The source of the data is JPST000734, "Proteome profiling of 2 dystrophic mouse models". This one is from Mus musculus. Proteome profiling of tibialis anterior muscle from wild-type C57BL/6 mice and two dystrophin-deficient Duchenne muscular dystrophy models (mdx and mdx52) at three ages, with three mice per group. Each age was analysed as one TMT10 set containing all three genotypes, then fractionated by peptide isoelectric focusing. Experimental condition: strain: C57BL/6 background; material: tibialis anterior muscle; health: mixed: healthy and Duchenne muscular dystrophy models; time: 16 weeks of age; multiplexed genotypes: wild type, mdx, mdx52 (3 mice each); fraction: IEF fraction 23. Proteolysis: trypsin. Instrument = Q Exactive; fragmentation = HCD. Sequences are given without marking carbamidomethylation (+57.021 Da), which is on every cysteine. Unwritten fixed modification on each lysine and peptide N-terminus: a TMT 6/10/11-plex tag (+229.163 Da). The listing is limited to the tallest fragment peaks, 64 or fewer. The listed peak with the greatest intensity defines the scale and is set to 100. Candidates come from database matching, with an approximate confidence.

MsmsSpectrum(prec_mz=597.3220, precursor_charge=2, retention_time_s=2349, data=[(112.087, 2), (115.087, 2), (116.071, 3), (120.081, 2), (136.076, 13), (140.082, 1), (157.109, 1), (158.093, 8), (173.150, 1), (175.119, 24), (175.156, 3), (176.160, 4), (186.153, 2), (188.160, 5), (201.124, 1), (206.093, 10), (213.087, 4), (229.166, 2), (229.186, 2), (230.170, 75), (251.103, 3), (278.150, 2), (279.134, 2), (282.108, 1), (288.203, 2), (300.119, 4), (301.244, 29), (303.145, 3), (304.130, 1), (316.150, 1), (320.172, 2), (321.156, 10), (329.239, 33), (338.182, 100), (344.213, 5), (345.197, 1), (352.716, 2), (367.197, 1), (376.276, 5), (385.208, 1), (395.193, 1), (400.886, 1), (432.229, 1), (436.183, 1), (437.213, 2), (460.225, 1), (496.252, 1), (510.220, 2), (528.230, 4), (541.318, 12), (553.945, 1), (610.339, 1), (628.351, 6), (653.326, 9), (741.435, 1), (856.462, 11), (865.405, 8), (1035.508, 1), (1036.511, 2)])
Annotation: 112.087 -> imm R-NH3 | 136.076 -> imm Y | 157.109 -> y1-H2O | 158.093 -> y1-NH3 | 175.119 -> y1 | 201.124 -> int SI | 213.087 -> int PD | 230.170 -> cleaved tag | 282.108 -> int PDS-H2O | 300.119 -> int PDS | 301.244 -> a1 | 316.150 -> int DSI | 320.172 -> y2-H2O | 321.156 -> y2-NH3 | 329.239 -> b1 | 338.182 -> y2 | 436.183 -> y3-NH3 | 528.230 -> int PDSID | 541.318 -> b3 | 610.339 -> b4-H2O | 628.351 -> b4 | 653.326 -> y5 | 741.435 -> b5 | 856.462 -> b6 | 865.405 -> y7
Best candidate: VPDSIDYR, 99%
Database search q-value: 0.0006 | Source protein: Cathepsin K (Ctsk, P55097) | Order taken from the database: P2-D3